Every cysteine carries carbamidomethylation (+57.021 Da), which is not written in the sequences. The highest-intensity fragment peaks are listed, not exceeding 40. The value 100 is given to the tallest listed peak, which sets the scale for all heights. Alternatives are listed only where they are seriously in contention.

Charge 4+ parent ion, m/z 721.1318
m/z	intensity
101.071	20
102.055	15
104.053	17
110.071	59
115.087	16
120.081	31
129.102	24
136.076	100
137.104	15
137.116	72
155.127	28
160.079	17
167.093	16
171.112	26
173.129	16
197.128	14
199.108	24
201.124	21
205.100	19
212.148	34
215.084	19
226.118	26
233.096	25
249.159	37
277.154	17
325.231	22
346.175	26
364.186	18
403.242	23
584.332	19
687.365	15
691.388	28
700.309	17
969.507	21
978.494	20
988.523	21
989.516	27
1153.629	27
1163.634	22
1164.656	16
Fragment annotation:
m/z 155.127: y1 +K(+8.01)
m/z 212.148: y2 +G
m/z 325.231: y3 +L
m/z 969.507: y9
m/z 1153.629: y11 +AI
m/z 199.108: b2 +TP
m/z 691.388: b6
m/z 137.116: y1-H2O
m/z 171.112: a2
m/z 101.071: imm. Q
m/z 102.055: imm. E
m/z 110.071: imm. H
Best match: TPVK(+8.01)EQPQLTSTCHIAISNSENLLGK(+8.01)
Estimated confidence: 90%
Elemental formula: C110[13C]12H205N31[15N]4O42S
Theoretical neutral mass: 2880.4986 Da
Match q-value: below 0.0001
Protein match: Proliferation marker protein Ki-67 (MKI67, P46013)
Residues: 761-786
Order not shown by the fragments: T1-P2, V3-Q6, P7-I15, A16-I17, S18-L23

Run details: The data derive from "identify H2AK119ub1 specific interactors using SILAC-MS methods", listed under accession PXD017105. The material is from Homo sapiens. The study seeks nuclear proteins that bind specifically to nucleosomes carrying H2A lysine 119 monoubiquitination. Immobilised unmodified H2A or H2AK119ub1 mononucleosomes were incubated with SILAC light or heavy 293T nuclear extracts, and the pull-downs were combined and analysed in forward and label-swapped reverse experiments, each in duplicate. Recorded for this sample: strain: HEK293T; material: nuclear extract pull-down; extract: mononucleosome pull-down, in-gel digest; bait: H2AK119ub1 mononucleosome and unmodified H2A mononucleosome mixed. Digestion of the proteins employed trypsin. These are HCD spectra acquired on Q Exactive.